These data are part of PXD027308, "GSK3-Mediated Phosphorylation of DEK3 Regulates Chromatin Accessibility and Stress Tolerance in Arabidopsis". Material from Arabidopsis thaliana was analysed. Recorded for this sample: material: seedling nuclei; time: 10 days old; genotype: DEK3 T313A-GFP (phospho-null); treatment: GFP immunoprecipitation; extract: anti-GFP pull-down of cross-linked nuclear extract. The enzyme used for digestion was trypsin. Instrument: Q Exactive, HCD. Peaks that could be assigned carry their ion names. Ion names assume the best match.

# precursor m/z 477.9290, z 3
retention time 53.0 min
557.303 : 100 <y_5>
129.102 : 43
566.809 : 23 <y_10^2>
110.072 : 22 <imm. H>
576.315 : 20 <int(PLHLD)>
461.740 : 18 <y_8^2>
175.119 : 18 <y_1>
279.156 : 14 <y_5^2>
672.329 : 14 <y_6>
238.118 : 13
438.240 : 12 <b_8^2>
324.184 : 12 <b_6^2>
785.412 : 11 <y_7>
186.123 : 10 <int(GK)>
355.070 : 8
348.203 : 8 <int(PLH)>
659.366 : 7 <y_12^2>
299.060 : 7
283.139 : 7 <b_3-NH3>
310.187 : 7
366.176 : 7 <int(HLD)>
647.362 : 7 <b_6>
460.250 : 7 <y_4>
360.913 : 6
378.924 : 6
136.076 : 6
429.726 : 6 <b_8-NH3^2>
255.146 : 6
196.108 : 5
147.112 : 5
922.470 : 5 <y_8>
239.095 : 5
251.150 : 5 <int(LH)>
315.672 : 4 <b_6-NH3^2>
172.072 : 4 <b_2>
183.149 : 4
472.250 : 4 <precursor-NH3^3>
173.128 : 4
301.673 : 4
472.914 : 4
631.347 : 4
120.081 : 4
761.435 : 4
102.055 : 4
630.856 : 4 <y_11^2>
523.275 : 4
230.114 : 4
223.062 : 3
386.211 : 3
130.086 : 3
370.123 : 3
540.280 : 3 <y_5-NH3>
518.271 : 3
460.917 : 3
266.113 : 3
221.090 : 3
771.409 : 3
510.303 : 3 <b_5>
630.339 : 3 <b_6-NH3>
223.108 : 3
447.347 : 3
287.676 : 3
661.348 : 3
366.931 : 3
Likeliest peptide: NGKPLHLDPGLDR (very high)
Elemental formula: C62H102N20O19
Theoretical neutral mass: 1430.7630 Da
Precursor mass error: +1.5 ppm
Share of listed intensity explained: 64%
Residues the ladder does not order: P4-L5, G10-D12